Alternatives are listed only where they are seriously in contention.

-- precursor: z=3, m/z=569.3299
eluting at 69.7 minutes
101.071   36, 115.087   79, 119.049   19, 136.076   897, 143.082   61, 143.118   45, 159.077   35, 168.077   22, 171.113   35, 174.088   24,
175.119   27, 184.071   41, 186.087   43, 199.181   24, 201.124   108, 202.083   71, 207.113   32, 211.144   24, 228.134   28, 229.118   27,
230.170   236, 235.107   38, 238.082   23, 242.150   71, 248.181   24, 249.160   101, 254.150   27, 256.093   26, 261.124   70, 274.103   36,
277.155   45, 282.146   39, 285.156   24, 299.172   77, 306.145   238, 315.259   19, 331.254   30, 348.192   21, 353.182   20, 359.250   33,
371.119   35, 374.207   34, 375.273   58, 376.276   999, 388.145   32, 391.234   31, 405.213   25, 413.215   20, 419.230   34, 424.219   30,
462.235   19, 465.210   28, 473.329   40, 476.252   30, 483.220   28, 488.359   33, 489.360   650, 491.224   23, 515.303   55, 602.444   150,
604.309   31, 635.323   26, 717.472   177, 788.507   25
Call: AAYLQGLNSADLLK[TMT6plex]
Assignment confidence: very high
Mods: a TMT 6/10/11-plex tag on K14 | Elemental formula: C74[13C]4H129N18[15N]O23 | Precursor error: +3.8 ppm | Share of listed intensity explained: 86% | Protein: Myosin-2 (Myh2, G3UW82) | Residues: 387-400 | Precursor neutral mass: 1704.968 Da | Stretches of unproven order: Q5-G6, L7-S9
Fragment annotation: 376.276 = y1, 136.076 = imm. Y, 489.360 = y2, 306.145 = b3, 230.170 = tag ion, 717.472 = y4, 602.444 = y3, 201.124 = DL-28 internal, 249.160 = YL-28 internal, 115.087 = a2, 299.172 = LQG internal, 242.150 = LQ internal, 202.083 = NS internal, 143.082 = b2, 277.155 = YL internal, 143.118 = GL-28 internal, 186.087 = QG internal, 184.071 = NS-18 internal, 235.107 = AY internal, 274.103 = SAD internal, 101.071 = imm. Q, 159.077 = SA internal, 171.113 = GL internal, 419.230 = b4, 359.250 = y1-17, 207.113 = AY-28 internal, 388.145 = NSAD internal, 391.234 = a4, 604.309 = b6, 476.252 = AYLQ internal, 228.134 = LN internal, 229.118 = DL internal, 256.093 = SAD-18 internal, 788.507 = y5, 405.213 = YLQ internal, 174.088 = NS-28 internal, 285.156 = GLN internal, 348.192 = AYL internal, 413.215 = QGLN internal, 462.235 = YLQG internal

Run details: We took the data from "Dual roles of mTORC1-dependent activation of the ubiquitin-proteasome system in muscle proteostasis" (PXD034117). The sample was taken from Mus musculus. Experimental condition: material: skeletal muscle. Enzyme used for proteolysis: trypsin. Spectra were acquired on Q Exactive HF.